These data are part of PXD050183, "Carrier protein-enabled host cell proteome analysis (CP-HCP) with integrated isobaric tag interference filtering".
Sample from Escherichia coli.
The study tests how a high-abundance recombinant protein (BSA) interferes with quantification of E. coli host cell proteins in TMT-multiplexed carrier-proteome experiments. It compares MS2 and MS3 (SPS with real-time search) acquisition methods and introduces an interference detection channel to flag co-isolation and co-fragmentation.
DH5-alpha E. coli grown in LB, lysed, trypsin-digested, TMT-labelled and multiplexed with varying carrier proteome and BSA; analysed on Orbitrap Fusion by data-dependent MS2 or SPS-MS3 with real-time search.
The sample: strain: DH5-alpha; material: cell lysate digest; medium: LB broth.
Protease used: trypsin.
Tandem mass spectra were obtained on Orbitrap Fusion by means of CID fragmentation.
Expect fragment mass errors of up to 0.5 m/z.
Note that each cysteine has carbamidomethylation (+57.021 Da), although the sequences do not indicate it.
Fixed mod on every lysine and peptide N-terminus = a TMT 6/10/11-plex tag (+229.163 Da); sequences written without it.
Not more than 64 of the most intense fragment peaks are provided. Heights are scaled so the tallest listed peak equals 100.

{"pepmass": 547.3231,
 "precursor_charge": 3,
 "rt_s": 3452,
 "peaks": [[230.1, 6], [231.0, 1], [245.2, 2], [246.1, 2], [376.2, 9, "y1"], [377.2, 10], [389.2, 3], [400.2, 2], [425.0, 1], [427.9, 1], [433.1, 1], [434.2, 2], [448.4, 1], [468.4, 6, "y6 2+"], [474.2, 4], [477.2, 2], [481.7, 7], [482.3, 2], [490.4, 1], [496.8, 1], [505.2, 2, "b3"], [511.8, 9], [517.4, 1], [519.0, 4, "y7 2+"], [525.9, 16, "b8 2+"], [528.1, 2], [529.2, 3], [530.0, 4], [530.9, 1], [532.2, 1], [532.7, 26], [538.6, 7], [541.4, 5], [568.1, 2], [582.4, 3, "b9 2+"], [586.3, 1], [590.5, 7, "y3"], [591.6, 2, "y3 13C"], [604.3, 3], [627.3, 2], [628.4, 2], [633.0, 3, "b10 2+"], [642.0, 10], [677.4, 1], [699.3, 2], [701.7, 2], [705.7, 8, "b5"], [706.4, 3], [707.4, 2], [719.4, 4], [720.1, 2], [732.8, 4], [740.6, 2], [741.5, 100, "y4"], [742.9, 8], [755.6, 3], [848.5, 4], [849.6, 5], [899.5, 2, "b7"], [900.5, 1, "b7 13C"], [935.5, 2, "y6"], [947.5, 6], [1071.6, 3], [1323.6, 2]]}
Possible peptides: {"GFAVTPPELTK plus a sodium ion in place of a proton (+21.982 Da), site not determined": "fairly confident"}
Source protein: 2,3-bisphosphoglycerate-dependent phosphoglycerate mutase (gpmA, P62709)
Organism: Escherichia coli